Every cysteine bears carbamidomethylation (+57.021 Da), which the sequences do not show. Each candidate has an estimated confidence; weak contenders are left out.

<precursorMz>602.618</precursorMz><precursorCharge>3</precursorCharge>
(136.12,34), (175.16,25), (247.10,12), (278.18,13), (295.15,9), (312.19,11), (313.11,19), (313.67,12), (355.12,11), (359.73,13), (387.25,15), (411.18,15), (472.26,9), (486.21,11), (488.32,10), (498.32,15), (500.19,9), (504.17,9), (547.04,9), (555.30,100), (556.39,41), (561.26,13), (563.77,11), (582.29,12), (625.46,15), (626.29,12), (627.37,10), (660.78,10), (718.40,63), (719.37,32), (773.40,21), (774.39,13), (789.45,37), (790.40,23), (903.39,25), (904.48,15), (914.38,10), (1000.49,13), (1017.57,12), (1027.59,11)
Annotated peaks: 555.30 (y5), 718.40 (y6), 556.39 (y5 M+1), 789.45 (y7), 136.12 (imm Y), 719.37 (y6 M+1), 175.16 (y1), 903.39 (b7 or y8), 773.40 (b6-NH3), 411.18 (y3), 498.32 (y4), 359.73 (y6^2+), 774.39 (b6-NH3 M+1), 1000.49 (b8-NH3), 278.18 (y5^2+), 582.29 (y10^2+), 1017.57 (b8), 312.19 (y2), 488.32 (b4-H2O), 295.15 (y2-NH3)
Assignment: QYVDHM[+15.9949]LNAYGSVHR
How sure: 99%
Chemical formula: C78H116N24O24S
Monoisotopic mass: 1804.8315 Da
Taxon: Trichodesmium erythraeum
Precursor neutral mass: 1804.832 Da

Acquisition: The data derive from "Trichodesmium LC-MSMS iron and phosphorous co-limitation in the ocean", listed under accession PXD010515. Sample source (organism): Trichodesmium erythraeum IMS101. The digest was prepared with trypsin. Recorded on Orbitrap Fusion. Fragment m/z values are accurate only to about 0.5.